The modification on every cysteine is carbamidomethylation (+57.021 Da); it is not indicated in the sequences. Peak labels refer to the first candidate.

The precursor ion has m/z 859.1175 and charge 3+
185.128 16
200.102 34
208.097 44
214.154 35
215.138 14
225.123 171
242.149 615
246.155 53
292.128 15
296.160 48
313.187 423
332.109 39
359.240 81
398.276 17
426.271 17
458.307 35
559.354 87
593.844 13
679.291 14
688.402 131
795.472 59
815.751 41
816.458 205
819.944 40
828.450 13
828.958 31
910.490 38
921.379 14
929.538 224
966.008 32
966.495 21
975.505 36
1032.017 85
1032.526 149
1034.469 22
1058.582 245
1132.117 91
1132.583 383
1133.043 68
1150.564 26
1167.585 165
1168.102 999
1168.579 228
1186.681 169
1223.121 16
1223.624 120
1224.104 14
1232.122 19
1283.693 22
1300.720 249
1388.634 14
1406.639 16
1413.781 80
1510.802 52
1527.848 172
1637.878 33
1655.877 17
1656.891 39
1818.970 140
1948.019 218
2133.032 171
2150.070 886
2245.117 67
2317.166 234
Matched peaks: 246.155 (y2 +AR), 359.240 (y3 +L), 458.307 (y4 +V), 559.354 (y5 +T), 688.402 (y6 +E), 816.458 (y7 +Q), 929.538 (y8 +L), 1058.582 (y9 +E), 1186.681 (y10 +K), 593.844 (y10++), 1300.720 (y11 +N), 1527.848 (y13 +NL), 828.450 (y14++ +Q), 1818.970 (y15 +Y), 1948.019 (y16 +E), 1032.017 (y17++ +D), 2150.070 (y18 +S), 1167.585 (y20++ +AL), 242.149 (b2 +LQ), 313.187 (b3 +A), 426.271 (b4 +L), 1283.693 (y11-NH3), 1510.802 (y13-NH3), 1637.878 (y14-H2O), 819.944 (y14-NH3++), 966.008 (y16-NH3++), 2133.032 (y18-NH3), 2245.117 (y19-H2O), 2317.166 (y20-NH3), 1223.121 (y21-NH3++), 225.123 (b2-NH3), 296.160 (b3-NH3), 214.154 (a2), 398.276 (a4), 185.128 (int(AL)), 200.102 (int(QA)), 292.128 (int(YQ)), 332.109 (int(SDE)), 1032.526 (y17++ M+1)
Peptide: LQALSDEYQNLNKELQETVLAR (confidence 0.99)
Calculated mass: 2574.3289 Da
Bonds covered: 18 of 21
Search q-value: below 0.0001
Measured neutral mass: 2574.331 Da
Order taken from the database: L1-Q2, N10-L11, A21-R22

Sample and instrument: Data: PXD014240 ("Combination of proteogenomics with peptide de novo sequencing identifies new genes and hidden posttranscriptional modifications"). The biological material was derived from Sordaria macrospora. Conditions of this sample: strain: R19027 (wild type); genotype: wild type; genome: PRJNA391581; material: mycelium; time: 7 days; medium: BMM liquid medium; method: trypsin digestion, pH 8. Digest: trypsin.